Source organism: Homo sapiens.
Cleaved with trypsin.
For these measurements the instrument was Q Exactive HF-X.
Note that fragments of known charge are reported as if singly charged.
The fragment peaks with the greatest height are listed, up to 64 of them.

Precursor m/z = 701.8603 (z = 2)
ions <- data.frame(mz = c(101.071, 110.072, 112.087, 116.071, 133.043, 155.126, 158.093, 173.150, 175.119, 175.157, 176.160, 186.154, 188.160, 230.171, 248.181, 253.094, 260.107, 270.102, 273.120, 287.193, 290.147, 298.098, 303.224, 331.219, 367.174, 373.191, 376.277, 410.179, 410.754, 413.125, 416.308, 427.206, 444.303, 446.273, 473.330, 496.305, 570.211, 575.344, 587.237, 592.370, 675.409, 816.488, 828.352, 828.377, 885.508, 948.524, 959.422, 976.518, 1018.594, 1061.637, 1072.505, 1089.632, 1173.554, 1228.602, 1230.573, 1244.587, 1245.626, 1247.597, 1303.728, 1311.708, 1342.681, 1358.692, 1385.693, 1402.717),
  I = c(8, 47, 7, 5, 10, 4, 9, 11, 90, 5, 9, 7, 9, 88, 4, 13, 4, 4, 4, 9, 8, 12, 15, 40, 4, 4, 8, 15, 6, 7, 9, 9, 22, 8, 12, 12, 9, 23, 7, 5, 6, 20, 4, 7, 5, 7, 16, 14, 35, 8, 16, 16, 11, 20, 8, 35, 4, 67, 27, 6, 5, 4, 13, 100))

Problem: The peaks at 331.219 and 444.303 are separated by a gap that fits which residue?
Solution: Subtraction gives 113.084, which matches the residue mass of leucine or isoleucine (L/I) (113.084).

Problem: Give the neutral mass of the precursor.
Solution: Multiplying (m/z − 1.00728) by 2 gives a neutral mass of 1401.706 Da.

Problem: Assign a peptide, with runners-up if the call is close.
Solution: (tmt)-TIMQLC(cam)HDR
Estimated confidence: secure, 99%

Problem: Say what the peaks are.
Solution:
m/z 1402.717: parent
m/z 175.119: y(1)
m/z 230.171: tag ion
m/z 110.072: Imm-H
m/z 331.219: b(1)
m/z 575.344: b(3)
m/z 444.303: b(2)
m/z 816.488: b(5)
m/z 1228.602: b(8)
m/z 1072.505: y(8)
m/z 959.422: y(7)
m/z 303.224: a(1)
m/z 410.179: y(3)-NH3
m/z 976.518: b(6)
m/z 133.043: Imm-C(cam)
m/z 158.093: y(1)-NH3
m/z 416.308: a(2)
m/z 427.206: y(3)
m/z 570.211: y(4)-NH3
m/z 290.147: y(2)
m/z 101.071: Imm-Q
m/z 948.524: a(6)
m/z 112.087: Imm-R-NH3
m/z 587.237: y(4)
m/z 413.125: int C(cam)HD
m/z 828.377: y(6)
m/z 273.120: y(2)-NH3
m/z 373.191: int IMQ